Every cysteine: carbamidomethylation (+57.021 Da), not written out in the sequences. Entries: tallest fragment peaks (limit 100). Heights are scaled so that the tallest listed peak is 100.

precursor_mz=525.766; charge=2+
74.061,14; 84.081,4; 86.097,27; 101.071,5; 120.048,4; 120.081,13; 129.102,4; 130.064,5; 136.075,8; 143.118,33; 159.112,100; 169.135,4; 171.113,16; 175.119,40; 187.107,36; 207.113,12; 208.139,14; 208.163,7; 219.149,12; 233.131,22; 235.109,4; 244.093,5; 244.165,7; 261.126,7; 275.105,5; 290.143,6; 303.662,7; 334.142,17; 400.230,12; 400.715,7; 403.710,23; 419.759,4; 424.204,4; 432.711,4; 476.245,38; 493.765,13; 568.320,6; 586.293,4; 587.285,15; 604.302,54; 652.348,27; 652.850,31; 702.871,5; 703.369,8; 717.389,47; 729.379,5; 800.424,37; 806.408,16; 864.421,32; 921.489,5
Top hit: SVM(+15.99)LQSVDR
Match confidence: confident
Calculated mass: 1049.5175 Da | Cleavages seen: 6 of 8 | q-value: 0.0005 | Protein: Protein translocase subunit SecA (secA, A0A103QNP4) | Position in protein: 775-783 | Residues the ladder does not order: S1-V2, S6-V7
Peaks accounted for:
m/z 86.097: imm(L/I)
m/z 101.071: imm(Q)
m/z 159.112: a2
m/z 175.119: y1
m/z 187.107: b2
m/z 233.131: int M(+15.99)L-CO
m/z 261.126: int M(+15.99)L
m/z 290.143: y2
m/z 334.142: b3
m/z 400.715: y7-CH4SO 2+
m/z 424.204: y7-NH3 2+
m/z 432.711: y7 2+
m/z 476.245: y4
m/z 493.765: parent-CH4SO 2+
m/z 586.293: y5-H2O
m/z 604.302: y5
m/z 717.389: y6
m/z 800.424: y7-CH4SO
m/z 864.421: y7

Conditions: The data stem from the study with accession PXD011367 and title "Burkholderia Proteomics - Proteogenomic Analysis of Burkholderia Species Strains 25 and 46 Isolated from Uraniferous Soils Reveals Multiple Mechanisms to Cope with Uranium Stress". Species: Burkholderia sp. H5.7(2011). Sample details: strain: SRS-46; genome: SAMN08567954; material: cells; treatment: untreated (no uranium); dose: 0 µM uranium; time: 1 day; medium: 4 M medium with 0.04% yeast extract. Proteins were proteolysed with trypsin. The measurements were made on Q Exactive.